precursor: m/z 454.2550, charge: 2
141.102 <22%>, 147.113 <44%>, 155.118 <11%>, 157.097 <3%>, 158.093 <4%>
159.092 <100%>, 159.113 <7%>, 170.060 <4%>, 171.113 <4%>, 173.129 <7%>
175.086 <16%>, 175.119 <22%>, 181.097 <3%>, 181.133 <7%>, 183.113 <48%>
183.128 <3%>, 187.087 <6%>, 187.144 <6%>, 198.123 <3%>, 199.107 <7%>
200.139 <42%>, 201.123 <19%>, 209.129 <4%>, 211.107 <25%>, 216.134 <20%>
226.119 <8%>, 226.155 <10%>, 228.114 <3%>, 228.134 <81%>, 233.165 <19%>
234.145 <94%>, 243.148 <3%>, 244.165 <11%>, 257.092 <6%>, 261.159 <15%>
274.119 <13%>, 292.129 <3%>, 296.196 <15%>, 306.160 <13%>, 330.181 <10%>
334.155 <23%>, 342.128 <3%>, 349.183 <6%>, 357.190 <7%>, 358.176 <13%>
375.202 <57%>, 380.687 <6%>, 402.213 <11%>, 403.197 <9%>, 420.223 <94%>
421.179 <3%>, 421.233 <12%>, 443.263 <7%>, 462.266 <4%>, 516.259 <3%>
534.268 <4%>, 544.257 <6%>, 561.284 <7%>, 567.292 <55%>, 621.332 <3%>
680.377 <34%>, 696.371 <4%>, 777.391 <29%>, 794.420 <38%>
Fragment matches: 147.113: y1 | 159.092: imm(W) | 200.139: a2 | 211.107: b2-NH3 | 216.134: y2-H2O | 228.134: b2 | 233.165: int(LF-CO) | 234.145: y2 | 261.159: int(LF) | 274.119: int(WS) | 306.160: int(FW-CO) | 334.155: int(FW) | 375.202: int(NLF) | 402.213: y3-H2O | 403.197: y3-NH3 | 420.223: y3 | 534.268: int(LFWS) | 561.284: int(NLFW) | 567.292: y4 | 680.377: y5 | 777.391: y6-NH3 | 794.420: y6
Best match: INLFWSK, probability 99%
Chemical formula: C45H66N10O10; Theoretical neutral mass: 906.4963 Da; Precursor mass error: -1.0 ppm; Explained intensity: 70%; Backbone bonds with an ion: 6 of 6

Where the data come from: The material is from Equus caballus. Enzyme: trypsin. Fragmentation used: HCD.